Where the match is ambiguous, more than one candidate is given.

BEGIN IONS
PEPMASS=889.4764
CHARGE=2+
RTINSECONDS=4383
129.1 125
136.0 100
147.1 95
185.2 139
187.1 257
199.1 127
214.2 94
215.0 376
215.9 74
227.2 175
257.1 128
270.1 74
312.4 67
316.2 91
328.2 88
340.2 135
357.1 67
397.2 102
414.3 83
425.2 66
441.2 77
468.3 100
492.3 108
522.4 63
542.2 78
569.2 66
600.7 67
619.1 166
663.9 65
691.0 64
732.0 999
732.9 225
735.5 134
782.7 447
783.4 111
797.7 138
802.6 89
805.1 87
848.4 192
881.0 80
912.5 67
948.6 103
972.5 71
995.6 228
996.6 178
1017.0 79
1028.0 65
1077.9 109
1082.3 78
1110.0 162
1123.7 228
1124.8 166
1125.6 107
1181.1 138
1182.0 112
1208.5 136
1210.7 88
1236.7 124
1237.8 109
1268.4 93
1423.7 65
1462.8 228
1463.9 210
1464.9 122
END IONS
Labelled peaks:
| m/z | ion |
|---|---|
| 147.1 | y1 |
| 492.3 | y4 |
| 735.5 | y6 |
| 848.4 | y7 |
| 995.6 | y8 |
| 1123.7 | y9 |
| 1236.7 | y10 |
| 619.1 | y10^2+ |
| 1462.8 | y12 |
| 732.0 | y12^2+ |
| 782.7 | y13^2+ |
| 215.0 | b2 |
| 316.2 | b3 |
| 542.2 | b5 |
| 783.4 | b7 |
| 129.1 | y1-H2O |
| 912.5 | b8-H2O |
| 187.1 | a2 |
| 996.6 | y8 isotope |
| 1124.8 | y9 isotope |
| 1237.8 | y10 isotope |
| 1463.9 | y12 isotope |
Proposed peptides: {"DVTPEIQFLSRPTFK": "near certain"}
Calculated mass: 1776.9410 Da
Precursor error: -1.6 ppm
Backbone bonds with an ion: 9 of 14
Organism: Mus musculus
Neutral mass: 1776.938 Da

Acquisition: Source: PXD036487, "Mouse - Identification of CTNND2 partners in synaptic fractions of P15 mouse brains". Origin (species): Mus musculus. The sample: strain: Swiss; material: brain synaptic membrane fraction; time: postnatal day 15. Enzyme: trypsin. Fragmentation by HCD; spectra measured on Orbitrap Fusion. The fragment scans are low resolution (about ±0.5 m/z).